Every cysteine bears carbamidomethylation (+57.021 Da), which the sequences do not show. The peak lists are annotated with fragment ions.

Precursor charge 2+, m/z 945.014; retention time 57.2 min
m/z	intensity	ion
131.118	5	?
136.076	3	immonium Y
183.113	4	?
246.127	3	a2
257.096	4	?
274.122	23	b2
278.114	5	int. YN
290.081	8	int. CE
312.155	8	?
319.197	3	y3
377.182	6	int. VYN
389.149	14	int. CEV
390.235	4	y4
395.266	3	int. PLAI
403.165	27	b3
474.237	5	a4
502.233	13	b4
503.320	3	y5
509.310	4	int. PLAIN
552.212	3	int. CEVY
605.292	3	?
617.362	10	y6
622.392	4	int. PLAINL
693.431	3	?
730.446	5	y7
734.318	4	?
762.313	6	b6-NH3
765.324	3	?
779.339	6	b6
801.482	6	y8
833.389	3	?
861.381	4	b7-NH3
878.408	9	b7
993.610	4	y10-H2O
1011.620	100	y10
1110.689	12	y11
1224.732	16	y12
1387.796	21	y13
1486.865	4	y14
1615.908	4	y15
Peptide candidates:
* LCEVYNVPLAINLATAK (confident)
Molecular formula: C85H141N21O25S; Monoisotopic mass: 1888.0128 Da; Protein match: Uncharacterized protein sll0036 (sll0036, Q55452); Measured neutral mass: 1888.013 Da; Order not shown by the fragments: L1-C2, P8-L9, T15-K17

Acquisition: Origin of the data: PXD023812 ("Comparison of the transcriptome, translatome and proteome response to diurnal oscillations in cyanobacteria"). Organism(s): Synechocystis sp. PCC 6803 substr. GT-I. Experimental condition: strain: PCC 6803 substrain GT-I; material: cells; medium: BG-11; setting: turbidostat photobioreactor, artificial day-night light regime, 7% CO2. Proteolysis was carried out with trypsin. For these measurements the instrument was Q Exactive HF and fragmentation was done by HCD.